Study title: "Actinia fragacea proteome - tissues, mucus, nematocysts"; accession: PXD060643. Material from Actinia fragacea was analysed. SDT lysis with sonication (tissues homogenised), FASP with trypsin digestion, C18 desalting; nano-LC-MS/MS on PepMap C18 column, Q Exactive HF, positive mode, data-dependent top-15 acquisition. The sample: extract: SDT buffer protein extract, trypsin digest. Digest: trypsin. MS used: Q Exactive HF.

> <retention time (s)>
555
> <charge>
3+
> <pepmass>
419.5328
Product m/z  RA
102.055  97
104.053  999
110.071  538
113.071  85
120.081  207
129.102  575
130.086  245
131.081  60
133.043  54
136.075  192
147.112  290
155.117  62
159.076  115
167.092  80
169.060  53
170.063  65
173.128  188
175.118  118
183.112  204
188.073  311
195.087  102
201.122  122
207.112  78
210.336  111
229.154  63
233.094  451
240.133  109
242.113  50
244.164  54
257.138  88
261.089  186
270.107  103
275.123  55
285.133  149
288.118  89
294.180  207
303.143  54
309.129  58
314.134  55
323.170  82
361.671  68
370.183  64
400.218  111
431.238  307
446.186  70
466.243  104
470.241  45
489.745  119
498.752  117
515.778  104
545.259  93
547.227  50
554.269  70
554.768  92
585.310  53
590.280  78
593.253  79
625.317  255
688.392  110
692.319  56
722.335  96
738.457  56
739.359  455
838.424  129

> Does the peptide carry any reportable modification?
No, nothing to report.

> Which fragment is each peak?
m/z 147.11: y1 +K
m/z 294.18: y2 +F
m/z 431.24: y3 +H
m/z 625.32: y5 +GH
m/z 739.36: y6 +N
m/z 370.18: y6++
m/z 838.42: y7 +V
m/z 470.24: y8++ +T
m/z 498.75: y9++ +G
m/z 261.09: b2 +ME
m/z 129.10: y1-H2O
m/z 130.09: y1-NH3
m/z 722.34: y6-NH3
m/z 361.67: y6-NH3++
m/z 489.75: y9-H2O++
m/z 554.27: y10-H2O++
m/z 547.23: b10-NH3++
m/z 233.09: a2
m/z 131.08: internal-GT-CO
m/z 159.08: internal-GT
m/z 167.09: internal-GH-CO
m/z 173.13: internal-TV-CO
m/z 183.11: internal-TV-H2O
m/z 195.09: internal-GH
m/z 201.12: internal-TV
m/z 257.14: internal-HF-CO
m/z 270.11: internal-EGT-H2O
m/z 275.12: internal-HH
m/z 285.13: internal-HF
m/z 288.12: internal-EGT
m/z 309.13: internal-NGH
m/z 446.19: internal-NGHH
m/z 102.06: E immonium
m/z 104.05: M immonium
m/z 110.07: H immonium
m/z 120.08: F immonium
m/z 554.77: y10-H2O++ iso1

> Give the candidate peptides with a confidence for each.
MEGTVNGHHFK (99%)

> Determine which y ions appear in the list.
y1, y2, y3, y5, y6, y7, y8 and y9.

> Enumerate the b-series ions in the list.
b2.

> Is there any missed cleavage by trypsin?
No.